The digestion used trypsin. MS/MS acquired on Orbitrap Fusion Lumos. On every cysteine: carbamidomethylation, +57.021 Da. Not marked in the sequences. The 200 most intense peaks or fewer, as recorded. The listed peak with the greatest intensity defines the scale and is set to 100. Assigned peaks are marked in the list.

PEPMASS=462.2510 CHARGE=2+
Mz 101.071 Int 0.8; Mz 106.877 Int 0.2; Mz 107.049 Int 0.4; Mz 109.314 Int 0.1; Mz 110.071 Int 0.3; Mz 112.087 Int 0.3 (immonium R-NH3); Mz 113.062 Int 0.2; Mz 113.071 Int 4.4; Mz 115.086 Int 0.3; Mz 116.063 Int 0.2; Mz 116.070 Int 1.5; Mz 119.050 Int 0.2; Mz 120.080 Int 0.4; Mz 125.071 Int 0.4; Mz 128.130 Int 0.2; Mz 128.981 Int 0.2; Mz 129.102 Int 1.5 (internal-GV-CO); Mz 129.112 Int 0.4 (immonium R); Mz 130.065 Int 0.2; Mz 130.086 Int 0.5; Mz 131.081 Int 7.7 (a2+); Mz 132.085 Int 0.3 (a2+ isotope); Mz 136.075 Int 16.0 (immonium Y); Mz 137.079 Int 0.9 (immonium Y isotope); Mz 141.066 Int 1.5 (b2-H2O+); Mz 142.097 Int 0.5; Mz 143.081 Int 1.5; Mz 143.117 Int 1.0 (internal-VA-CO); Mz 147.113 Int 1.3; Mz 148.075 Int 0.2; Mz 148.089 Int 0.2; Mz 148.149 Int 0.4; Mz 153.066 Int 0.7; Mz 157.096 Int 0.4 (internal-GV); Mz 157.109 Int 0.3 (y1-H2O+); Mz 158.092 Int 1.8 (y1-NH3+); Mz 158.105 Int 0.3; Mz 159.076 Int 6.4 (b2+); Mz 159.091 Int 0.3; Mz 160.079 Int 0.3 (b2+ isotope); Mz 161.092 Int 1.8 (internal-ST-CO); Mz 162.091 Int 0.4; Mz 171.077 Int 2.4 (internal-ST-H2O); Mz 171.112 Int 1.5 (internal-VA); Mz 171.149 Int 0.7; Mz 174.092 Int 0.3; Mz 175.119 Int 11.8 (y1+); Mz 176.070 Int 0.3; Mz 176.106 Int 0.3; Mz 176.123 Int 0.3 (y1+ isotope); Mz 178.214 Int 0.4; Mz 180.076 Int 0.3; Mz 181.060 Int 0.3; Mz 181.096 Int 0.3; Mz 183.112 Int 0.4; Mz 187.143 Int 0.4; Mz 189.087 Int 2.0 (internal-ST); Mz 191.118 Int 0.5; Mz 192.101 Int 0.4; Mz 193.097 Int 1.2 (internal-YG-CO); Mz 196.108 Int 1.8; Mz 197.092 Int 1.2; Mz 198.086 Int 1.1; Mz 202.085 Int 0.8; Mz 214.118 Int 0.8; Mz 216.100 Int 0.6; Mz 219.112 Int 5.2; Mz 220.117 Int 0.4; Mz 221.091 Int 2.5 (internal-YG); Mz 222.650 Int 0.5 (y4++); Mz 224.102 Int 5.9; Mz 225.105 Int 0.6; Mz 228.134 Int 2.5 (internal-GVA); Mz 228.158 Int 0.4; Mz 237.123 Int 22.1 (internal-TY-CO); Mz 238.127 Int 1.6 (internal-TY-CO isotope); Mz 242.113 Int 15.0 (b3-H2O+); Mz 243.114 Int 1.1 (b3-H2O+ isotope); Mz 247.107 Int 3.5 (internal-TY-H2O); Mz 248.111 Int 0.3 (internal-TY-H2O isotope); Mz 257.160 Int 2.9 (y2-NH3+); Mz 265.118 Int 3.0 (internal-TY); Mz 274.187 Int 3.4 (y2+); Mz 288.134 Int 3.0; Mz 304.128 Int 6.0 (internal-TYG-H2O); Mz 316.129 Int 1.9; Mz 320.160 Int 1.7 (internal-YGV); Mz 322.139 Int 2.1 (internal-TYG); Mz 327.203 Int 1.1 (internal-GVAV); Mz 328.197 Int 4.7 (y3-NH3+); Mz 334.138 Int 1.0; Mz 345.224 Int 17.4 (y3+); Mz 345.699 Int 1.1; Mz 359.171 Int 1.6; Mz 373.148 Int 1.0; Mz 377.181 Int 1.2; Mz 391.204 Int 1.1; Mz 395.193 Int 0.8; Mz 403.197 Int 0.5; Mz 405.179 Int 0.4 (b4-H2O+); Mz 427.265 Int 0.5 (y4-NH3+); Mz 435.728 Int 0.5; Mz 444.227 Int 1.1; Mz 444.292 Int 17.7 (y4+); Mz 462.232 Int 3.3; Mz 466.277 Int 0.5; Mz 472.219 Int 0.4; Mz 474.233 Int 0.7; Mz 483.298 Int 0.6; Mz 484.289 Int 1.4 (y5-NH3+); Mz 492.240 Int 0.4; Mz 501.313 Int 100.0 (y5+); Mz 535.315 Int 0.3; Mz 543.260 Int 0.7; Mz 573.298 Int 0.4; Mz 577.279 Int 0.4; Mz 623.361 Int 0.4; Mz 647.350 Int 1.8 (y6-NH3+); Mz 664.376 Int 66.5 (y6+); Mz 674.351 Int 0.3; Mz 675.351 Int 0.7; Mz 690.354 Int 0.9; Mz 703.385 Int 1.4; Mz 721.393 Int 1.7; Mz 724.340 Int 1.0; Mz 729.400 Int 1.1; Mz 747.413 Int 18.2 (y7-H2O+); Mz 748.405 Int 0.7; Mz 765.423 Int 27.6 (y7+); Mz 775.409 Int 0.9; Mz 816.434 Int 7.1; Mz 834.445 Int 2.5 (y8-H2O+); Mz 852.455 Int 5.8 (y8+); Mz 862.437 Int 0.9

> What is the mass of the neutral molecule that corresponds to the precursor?
Multiplying (m/z − 1.00728) by 2 gives a neutral mass of 922.487 Da.

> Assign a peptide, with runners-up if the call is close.
ASTYGVAVR (almost certain)

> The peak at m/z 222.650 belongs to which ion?
Assignment for m/z 222.650: y4++, i.e. the last 4 residues (VAVR), charge 2+.

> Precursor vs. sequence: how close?
That is an error of +0.2 ppm, since the calculated m/z is 462.2509.

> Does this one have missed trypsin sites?
The peptide contains none.

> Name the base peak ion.
m/z 501.313 is y5+: the last 5 residues (GVAVR), charge 1+.